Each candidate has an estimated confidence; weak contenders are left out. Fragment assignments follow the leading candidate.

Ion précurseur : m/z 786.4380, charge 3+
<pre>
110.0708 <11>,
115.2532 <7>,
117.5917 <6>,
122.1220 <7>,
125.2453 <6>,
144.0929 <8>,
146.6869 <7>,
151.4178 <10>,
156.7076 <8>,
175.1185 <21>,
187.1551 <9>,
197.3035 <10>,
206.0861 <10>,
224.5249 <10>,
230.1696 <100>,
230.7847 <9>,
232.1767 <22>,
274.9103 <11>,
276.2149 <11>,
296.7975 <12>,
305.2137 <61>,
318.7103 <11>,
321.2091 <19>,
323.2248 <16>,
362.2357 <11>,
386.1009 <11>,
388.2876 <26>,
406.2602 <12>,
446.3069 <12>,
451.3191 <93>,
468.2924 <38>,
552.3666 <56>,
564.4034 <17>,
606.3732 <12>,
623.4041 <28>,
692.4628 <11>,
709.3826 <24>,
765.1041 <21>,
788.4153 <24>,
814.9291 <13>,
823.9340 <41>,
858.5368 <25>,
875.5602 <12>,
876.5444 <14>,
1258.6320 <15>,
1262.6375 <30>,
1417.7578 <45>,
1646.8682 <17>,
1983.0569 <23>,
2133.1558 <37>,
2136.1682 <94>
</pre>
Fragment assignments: y1 at 451.3191, y2 at 564.4034, b1 at 406.2602, b3 at 606.3732, b5 at 875.5602, b11 at 1417.7578, b11 2+ at 709.3826, b13 2+ at 788.4153, b14 at 1646.8682, b14 2+ at 823.9340, y6-CH4SO at 876.5444, b5-NH3 at 858.5368, b14-H2O 2+ at 814.9291, p-CH4SO 3+ at 765.1041, intact tag at 305.2137
Putative IDs:
- (tmtpro)-TSILRPGGSEDASAM(ox)LK(tmtpro): high, 99%
Modified residues: a TMTpro tag on the N-terminus, oxidation on M15 and a TMTpro tag on K17 | Molecular formula: C88[13C]14H175N23[15N]4O33S | Mass error: +0.2 ppm | Share of listed intensity explained: 37% | Bonds covered: 8 of 16 | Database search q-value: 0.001 | Stretches of unproven order: S2-I3, L4-R5, P6-D11, A12-S13

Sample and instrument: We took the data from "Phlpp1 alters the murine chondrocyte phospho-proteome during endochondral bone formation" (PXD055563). Organism: Mus musculus. Enzymatic digestion was performed using trypsin. For these measurements the instrument was Orbitrap Fusion Lumos.